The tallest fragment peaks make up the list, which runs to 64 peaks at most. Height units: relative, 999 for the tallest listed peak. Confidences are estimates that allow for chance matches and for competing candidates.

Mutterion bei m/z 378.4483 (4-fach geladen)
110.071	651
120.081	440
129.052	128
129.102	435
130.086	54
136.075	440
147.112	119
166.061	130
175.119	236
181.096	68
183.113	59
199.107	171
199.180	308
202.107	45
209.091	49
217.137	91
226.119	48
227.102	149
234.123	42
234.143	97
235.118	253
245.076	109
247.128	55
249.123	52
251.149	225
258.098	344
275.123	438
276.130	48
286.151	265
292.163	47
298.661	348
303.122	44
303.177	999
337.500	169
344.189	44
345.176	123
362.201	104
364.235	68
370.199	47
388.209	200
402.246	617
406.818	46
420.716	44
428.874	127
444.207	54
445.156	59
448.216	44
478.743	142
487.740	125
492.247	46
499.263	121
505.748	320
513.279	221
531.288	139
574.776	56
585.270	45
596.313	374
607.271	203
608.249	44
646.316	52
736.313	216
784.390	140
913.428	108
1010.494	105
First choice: IIHHPESTPHQSK
Confidence: 99%
Modified residues: none | Calculated mass: 1509.7688 Da | Error: -3.1 ppm | Matched intensity: 38% | Cleavages seen: 10 of 12 | From protein: Beta-taxilin (TXLNB, Q8N3L3) | Position in protein: 509-521 | Taxon: Homo sapiens | Neutral mass: 1509.764 Da | Stretches of unproven order: S7-T8
Matched peaks: 147.112 y1, 234.143 y2, 362.201 y3, 499.263 y4, 596.313 y5, 298.661 y5^2, 784.390 y7, 913.428 y8, 1010.494 y9, 505.748 y9^2, 337.500 y9^3, 428.874 y11^3, 364.235 b3, 251.149 b4^2, 129.102 y1-H2O, 130.086 y1-NH3, 344.189 y3-H2O, 345.176 y3-NH3, 448.216 y8-H2O^2, 199.180 a2, 388.209 IHH internal, 110.071 imm H

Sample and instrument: organism=Homo sapiens. Dissociation method: HCD.